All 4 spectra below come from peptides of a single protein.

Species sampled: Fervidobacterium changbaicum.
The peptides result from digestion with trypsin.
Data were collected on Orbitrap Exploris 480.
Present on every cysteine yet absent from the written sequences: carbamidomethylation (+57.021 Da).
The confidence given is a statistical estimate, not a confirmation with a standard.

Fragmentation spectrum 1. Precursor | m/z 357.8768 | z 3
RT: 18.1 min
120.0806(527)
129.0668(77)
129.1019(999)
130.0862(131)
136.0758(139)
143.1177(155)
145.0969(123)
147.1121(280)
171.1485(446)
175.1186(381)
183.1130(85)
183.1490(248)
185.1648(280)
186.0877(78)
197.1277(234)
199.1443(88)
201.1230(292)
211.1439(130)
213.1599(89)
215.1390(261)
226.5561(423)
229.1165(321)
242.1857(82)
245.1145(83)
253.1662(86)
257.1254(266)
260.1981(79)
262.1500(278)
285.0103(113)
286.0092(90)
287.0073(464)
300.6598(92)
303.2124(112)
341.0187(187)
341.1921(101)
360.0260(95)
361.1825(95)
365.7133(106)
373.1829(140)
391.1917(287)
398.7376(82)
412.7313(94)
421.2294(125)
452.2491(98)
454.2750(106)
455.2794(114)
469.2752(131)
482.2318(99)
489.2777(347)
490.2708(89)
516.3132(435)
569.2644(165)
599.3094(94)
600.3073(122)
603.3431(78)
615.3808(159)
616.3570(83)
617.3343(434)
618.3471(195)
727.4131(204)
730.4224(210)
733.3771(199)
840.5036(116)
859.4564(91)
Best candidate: IVEIQGERK - 0.99
Explained peaks:
120.0806(527) <?>
129.0668(77) <?>
129.1019(999) <y1-H2O>
130.0862(131) <y1-NH3>
136.0758(139) <?>
143.1177(155) <?>
145.0969(123) <?>
147.1121(280) <y1>
171.1485(446) <?>
175.1186(381) <?>
183.1130(85) <?>
183.1490(248) <?>
185.1648(280) <a2>
186.0877(78) <?>
197.1277(234) <?>
199.1443(88) <?>
201.1230(292) <?>
211.1439(130) <?>
213.1599(89) <b2>
215.1390(261) <?>
226.5561(423) <?>
229.1165(321) <?>
242.1857(82) <?>
245.1145(83) <?>
253.1662(86) <?>
257.1254(266) <?>
260.1981(79) <?>
262.1500(278) <?>
285.0103(113) <?>
286.0092(90) <?>
287.0073(464) <?>
300.6598(92) <y5-NH3++>
303.2124(112) <y2>
341.0187(187) <?>
341.1921(101) <?>
360.0260(95) <?>
361.1825(95) <?>
365.7133(106) <y6++>
373.1829(140) <?>
391.1917(287) <?>
398.7376(82) <?>
412.7313(94) <?>
421.2294(125) <y7-H2O++>
452.2491(98) <?>
454.2750(106) <?>
455.2794(114) <b4>
469.2752(131) <?>
482.2318(99) <?>
489.2777(347) <y4>
490.2708(89) <?>
516.3132(435) <?>
569.2644(165) <?>
599.3094(94) <?>
600.3073(122) <y5-NH3>
603.3431(78) <?>
615.3808(159) <?>
616.3570(83) <?>
617.3343(434) <y5>
618.3471(195) <?>
727.4131(204) <?>
730.4224(210) <y6>
733.3771(199) <?>
840.5036(116) <?>
859.4564(91) <y7>

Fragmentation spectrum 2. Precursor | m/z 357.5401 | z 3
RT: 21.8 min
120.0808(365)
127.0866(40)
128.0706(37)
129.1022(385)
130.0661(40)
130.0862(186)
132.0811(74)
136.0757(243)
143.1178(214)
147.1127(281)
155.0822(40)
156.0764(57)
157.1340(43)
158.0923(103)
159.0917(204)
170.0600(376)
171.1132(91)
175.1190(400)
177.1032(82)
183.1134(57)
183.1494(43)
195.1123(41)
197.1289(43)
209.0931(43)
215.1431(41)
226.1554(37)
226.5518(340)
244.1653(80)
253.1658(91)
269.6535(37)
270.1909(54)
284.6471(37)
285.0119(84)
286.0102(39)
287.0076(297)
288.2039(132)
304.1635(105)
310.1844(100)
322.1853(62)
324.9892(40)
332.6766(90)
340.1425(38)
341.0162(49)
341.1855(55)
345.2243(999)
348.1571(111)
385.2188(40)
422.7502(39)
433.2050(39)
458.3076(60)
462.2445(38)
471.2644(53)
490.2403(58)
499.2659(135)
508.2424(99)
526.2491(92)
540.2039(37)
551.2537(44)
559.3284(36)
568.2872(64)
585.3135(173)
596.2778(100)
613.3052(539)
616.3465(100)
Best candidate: LRDNNIGIR - 0.99
Explained peaks:
120.0808(365) <?>
127.0866(40) <b2-NH3++>
128.0706(37) <?>
129.1022(385) <?>
130.0661(40) <?>
130.0862(186) <?>
132.0811(74) <?>
136.0757(243) <?>
143.1178(214) <?>
147.1127(281) <?>
155.0822(40) <?>
156.0764(57) <?>
157.1340(43) <?>
158.0923(103) <y1-NH3>
159.0917(204) <?>
170.0600(376) <?>
171.1132(91) <?>
175.1190(400) <y1>
177.1032(82) <?>
183.1134(57) <?>
183.1494(43) <?>
195.1123(41) <?>
197.1289(43) <?>
209.0931(43) <?>
215.1431(41) <?>
226.1554(37) <?>
226.5518(340) <?>
244.1653(80) <?>
253.1658(91) <b2-NH3>
269.6535(37) <?>
270.1909(54) <b2>
284.6471(37) <?>
285.0119(84) <?>
286.0102(39) <?>
287.0076(297) <?>
288.2039(132) <y2>
304.1635(105) <?>
310.1844(100) <?>
322.1853(62) <?>
324.9892(40) <?>
332.6766(90) <?>
340.1425(38) <?>
341.0162(49) <?>
341.1855(55) <?>
345.2243(999) <y3>
348.1571(111) <?>
385.2188(40) <b3>
422.7502(39) <?>
433.2050(39) <?>
458.3076(60) <y4>
462.2445(38) <?>
471.2644(53) <a4>
490.2403(58) <?>
499.2659(135) <b4>
508.2424(99) <?>
526.2491(92) <?>
540.2039(37) <?>
551.2537(44) <?>
559.3284(36) <?>
568.2872(64) <?>
585.3135(173) <a5>
596.2778(100) <b5-NH3>
613.3052(539) <b5>
616.3465(100) <?>

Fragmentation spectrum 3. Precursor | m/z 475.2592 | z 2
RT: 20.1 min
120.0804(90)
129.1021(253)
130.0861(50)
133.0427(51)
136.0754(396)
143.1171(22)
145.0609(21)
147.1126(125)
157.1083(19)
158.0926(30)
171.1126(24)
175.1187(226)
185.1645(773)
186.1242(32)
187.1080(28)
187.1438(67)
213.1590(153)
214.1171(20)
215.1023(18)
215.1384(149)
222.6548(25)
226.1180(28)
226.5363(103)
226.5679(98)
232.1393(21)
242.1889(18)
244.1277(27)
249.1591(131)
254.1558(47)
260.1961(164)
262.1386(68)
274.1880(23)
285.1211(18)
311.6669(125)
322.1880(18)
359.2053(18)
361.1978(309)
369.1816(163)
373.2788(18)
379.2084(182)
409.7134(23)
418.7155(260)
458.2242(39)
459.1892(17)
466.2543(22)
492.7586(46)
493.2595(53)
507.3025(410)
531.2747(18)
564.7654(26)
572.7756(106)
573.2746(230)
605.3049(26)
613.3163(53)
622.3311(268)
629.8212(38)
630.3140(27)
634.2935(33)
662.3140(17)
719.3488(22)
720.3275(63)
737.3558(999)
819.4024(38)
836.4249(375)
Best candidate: IVDDKGFR - 0.99
Explained peaks:
120.0804(90) <imm(F)>
129.1021(253) <?>
130.0861(50) <?>
133.0427(51) <?>
136.0754(396) <?>
143.1171(22) <?>
145.0609(21) <?>
147.1126(125) <?>
157.1083(19) <y1-H2O>
158.0926(30) <y1-NH3>
171.1126(24) <?>
175.1187(226) <y1>
185.1645(773) <a2>
186.1242(32) <int. KG>
187.1080(28) <int. VD-CO>
187.1438(67) <?>
213.1590(153) <b2>
214.1171(20) <?>
215.1023(18) <int. VD>
215.1384(149) <?>
222.6548(25) <?>
226.1180(28) <?>
226.5363(103) <?>
226.5679(98) <?>
232.1393(21) <?>
242.1889(18) <?>
244.1277(27) <int. DK>
249.1591(131) <?>
254.1558(47) <y4++>
260.1961(164) <?>
262.1386(68) <?>
274.1880(23) <?>
285.1211(18) <?>
311.6669(125) <y5++>
322.1880(18) <y2>
359.2053(18) <?>
361.1978(309) <y3-H2O>
369.1816(163) <y6++>
373.2788(18) <?>
379.2084(182) <y3>
409.7134(23) <y7-H2O++>
418.7155(260) <y7++>
458.2242(39) <int. VDDK>
459.1892(17) <?>
466.2543(22) <prec-H2O++>
492.7586(46) <?>
493.2595(53) <?>
507.3025(410) <y4>
531.2747(18) <?>
564.7654(26) <?>
572.7756(106) <?>
573.2746(230) <?>
605.3049(26) <y5-NH3>
613.3163(53) <?>
622.3311(268) <y5>
629.8212(38) <?>
630.3140(27) <?>
634.2935(33) <?>
662.3140(17) <?>
719.3488(22) <y6-H2O>
720.3275(63) <y6-NH3>
737.3558(999) <y6>
819.4024(38) <y7-NH3>
836.4249(375) <y7>

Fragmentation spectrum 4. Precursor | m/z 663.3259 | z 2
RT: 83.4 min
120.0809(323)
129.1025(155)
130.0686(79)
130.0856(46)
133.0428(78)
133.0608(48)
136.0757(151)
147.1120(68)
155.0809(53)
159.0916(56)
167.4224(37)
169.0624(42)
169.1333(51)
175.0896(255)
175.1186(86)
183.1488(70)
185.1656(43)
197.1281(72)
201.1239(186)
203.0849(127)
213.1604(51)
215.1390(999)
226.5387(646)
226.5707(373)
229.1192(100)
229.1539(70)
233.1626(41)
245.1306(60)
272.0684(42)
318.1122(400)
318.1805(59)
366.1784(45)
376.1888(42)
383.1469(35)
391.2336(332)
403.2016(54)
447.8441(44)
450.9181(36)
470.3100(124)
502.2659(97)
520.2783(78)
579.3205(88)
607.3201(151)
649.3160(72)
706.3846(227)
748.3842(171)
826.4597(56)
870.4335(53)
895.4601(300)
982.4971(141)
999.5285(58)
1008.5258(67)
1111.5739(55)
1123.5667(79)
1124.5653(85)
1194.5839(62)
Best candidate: MADIFVEEPFK - 0.99
Explained peaks:
120.0809(323) <imm(F)>
129.1025(155) <y1-H2O>
130.0686(79) <?>
130.0856(46) <y1-NH3>
133.0428(78) <?>
133.0608(48) <?>
136.0757(151) <?>
147.1120(68) <y1>
155.0809(53) <?>
159.0916(56) <?>
167.4224(37) <?>
169.0624(42) <?>
169.1333(51) <?>
175.0896(255) <a2>
175.1186(86) <?>
183.1488(70) <?>
185.1656(43) <?>
197.1281(72) <?>
201.1239(186) <?>
203.0849(127) <b2>
213.1604(51) <?>
215.1390(999) <?>
226.5387(646) <?>
226.5707(373) <?>
229.1192(100) <?>
229.1539(70) <?>
233.1626(41) <?>
245.1306(60) <?>
272.0684(42) <?>
318.1122(400) <b3>
318.1805(59) <?>
366.1784(45) <y6-NH3++>
376.1888(42) <int. DIF>
383.1469(35) <?>
391.2336(332) <y3>
403.2016(54) <?>
447.8441(44) <?>
450.9181(36) <?>
470.3100(124) <?>
502.2659(97) <y4-H2O>
520.2783(78) <y4>
579.3205(88) <?>
607.3201(151) <?>
649.3160(72) <y5>
706.3846(227) <?>
748.3842(171) <y6>
826.4597(56) <?>
870.4335(53) <?>
895.4601(300) <y7>
982.4971(141) <?>
999.5285(58) <?>
1008.5258(67) <y8>
1111.5739(55) <?>
1123.5667(79) <y9>
1124.5653(85) <y9 isotope>
1194.5839(62) <y10>

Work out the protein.
Uncharacterized protein (CBS1_04960, A0ABX5QRW9).

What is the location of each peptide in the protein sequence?
IVEIQGERK (134-142), MADIFVEEPFK (254-264), IVDDKGFR (294-301), LRDNNIGIR (403-411).

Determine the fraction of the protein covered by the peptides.
37 out of 521 residues (7%).